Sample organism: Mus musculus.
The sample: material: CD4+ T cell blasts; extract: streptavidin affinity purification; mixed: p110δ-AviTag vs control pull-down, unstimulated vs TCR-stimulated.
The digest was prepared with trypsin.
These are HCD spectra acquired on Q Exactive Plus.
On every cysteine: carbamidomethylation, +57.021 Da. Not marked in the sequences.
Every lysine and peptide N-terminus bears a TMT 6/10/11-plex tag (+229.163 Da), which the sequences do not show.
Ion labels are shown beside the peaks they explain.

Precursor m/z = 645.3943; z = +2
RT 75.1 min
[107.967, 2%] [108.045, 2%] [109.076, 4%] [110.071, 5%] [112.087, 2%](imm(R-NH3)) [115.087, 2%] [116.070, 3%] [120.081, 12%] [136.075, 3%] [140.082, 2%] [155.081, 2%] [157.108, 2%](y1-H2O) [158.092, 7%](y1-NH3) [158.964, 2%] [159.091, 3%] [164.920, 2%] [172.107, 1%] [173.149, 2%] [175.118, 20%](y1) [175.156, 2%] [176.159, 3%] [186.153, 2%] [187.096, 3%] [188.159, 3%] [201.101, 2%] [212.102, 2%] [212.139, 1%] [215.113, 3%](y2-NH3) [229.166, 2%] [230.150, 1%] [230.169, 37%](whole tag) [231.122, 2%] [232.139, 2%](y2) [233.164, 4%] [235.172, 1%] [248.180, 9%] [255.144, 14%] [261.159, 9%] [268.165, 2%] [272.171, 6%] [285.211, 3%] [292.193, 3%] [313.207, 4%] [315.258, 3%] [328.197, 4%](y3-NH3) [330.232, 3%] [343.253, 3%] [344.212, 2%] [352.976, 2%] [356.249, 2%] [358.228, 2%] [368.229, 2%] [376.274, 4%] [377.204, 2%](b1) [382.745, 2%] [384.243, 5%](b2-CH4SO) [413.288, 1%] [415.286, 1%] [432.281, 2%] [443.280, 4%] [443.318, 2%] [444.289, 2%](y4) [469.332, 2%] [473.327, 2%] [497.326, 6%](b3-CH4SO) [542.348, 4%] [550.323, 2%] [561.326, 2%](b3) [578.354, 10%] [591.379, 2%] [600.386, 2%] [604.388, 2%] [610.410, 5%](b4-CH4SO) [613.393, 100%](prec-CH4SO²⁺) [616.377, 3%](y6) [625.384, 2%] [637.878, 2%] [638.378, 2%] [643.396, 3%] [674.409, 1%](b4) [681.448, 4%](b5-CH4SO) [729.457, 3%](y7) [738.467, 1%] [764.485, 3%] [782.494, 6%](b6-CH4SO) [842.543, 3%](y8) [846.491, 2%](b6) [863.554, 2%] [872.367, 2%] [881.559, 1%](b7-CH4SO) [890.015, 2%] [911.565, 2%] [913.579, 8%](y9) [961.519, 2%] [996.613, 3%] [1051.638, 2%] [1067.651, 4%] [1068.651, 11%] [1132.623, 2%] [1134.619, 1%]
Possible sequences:
1. M(+15.99)ALLATVLGR: probable, 90%
Mods: oxidation on M1; Monoisotopic mass: 1288.7740 Da; Error: +0.0 ppm; Matched intensity: 50%; Precursor neutral mass: 1288.774 Da